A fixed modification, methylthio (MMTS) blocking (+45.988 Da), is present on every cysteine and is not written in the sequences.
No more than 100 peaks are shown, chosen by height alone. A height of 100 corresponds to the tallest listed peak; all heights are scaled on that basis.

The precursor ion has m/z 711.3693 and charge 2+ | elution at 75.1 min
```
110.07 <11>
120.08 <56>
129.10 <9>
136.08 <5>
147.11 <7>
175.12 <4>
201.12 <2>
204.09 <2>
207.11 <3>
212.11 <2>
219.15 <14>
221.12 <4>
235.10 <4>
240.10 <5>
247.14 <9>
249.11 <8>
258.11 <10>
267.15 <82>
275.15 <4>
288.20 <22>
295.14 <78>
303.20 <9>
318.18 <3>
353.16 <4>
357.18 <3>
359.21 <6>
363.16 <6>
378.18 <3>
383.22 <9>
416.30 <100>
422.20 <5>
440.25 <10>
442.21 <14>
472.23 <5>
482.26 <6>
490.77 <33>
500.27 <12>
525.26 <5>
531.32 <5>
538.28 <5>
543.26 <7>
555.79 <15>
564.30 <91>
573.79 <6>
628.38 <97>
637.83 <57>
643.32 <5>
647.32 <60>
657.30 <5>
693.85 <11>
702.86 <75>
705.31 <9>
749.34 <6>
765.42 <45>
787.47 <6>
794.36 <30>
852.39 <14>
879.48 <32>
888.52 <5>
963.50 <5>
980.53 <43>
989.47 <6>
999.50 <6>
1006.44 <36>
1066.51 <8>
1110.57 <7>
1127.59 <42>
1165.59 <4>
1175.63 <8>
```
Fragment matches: y3 +LRK at 416.30, y4 +D at 531.32, y5 +P at 628.38, y6++ +H at 383.22, y7 +N at 879.48, y8 +T at 980.53, y8++ at 490.77, y9 +F at 1127.59, y9++ at 564.30, y10++ +F at 637.83, b2 +FF at 295.14, b3 +F at 442.21, b4 +T at 543.26, b5 +N at 657.30, b6 +H at 794.36, b8 +PD at 1006.44, y8-NH3 at 963.50, y9-NH3 at 1110.57, y9-NH3++ at 555.79, b4-H2O at 525.26, a2 at 267.15, precursor-NH3++ at 702.86, int. TNH at 353.16, int. FTN at 363.16, imm(H) at 110.07, imm(F) at 120.08
Matches:
* FFFTNHPDLRK, secure, 99%
Calculated monoisotopic mass: 1420.7252 Da
Precursor mass error: -0.8 ppm
Share of listed intensity explained: 71%
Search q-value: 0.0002

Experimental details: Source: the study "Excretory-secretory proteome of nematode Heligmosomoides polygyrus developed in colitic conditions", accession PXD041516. The analysed material came from Heligmosomoides polygyrus bakeri. The sample: material: excretory-secretory products; time: L4 stage (6 days post infection). enzyme=trypsin. MS instrument: LTQ Orbitrap Elite.